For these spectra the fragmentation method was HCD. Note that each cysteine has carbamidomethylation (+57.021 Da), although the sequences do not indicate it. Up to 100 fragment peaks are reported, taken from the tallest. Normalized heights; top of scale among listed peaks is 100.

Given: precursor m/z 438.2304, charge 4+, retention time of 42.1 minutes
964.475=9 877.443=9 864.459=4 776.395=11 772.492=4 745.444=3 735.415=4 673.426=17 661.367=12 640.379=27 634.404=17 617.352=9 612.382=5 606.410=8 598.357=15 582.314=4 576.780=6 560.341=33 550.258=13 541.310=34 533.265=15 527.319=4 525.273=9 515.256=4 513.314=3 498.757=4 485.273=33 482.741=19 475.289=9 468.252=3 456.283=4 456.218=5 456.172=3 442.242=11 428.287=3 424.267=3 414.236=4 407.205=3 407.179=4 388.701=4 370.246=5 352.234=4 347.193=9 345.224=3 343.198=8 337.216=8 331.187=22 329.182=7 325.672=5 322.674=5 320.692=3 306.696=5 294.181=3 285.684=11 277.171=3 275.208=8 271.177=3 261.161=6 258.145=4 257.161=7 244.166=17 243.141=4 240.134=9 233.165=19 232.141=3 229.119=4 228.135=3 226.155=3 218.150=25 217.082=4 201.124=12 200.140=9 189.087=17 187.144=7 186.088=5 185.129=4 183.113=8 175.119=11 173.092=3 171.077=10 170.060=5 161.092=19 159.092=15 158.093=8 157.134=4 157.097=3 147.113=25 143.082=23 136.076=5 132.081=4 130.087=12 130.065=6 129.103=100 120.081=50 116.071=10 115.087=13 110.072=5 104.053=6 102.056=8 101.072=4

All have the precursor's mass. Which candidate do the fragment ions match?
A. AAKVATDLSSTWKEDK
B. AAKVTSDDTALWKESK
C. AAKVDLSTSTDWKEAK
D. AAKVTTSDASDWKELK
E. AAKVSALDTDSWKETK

Chosen: C (AAKVDLSTSTDWKEAK). The b and y ions that match come to 5 for A, 4 for B, 20 for C, 4 for D and 4 for E.

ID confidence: 0.99
Peaks accounted for: 147.11 -> y1 +K, 218.15 -> y2 +A, 347.19 -> y3 +E, 475.29 -> y4 +K, 661.37 -> y5 +W, 331.19 -> y5 2+, 776.40 -> y6 +D, 388.70 -> y6 2+, 877.44 -> y7 +T, 964.48 -> y8 +S, 482.74 -> y8 2+, 533.27 -> y9 2+ +T, 576.78 -> y10 2+ +S, 143.08 -> b2 +AA, 271.18 -> b3 +K, 370.25 -> b4 +V, 485.27 -> b5 +D, 243.14 -> b5 2+, 598.36 -> b6 +L, 343.20 -> b7 2+ +S, 129.10 -> y1-H2O, 130.09 -> y1-NH3, 200.14 -> y2-H2O, 201.12 -> y2-NH3, 329.18 -> y3-H2O, 322.67 -> y5-NH3 2+, 352.23 -> b4-H2O, 115.09 -> a2, 414.24 -> int(AKVD), 456.28 -> int(KVDL), 102.06 -> E immonium, 159.09 -> W immonium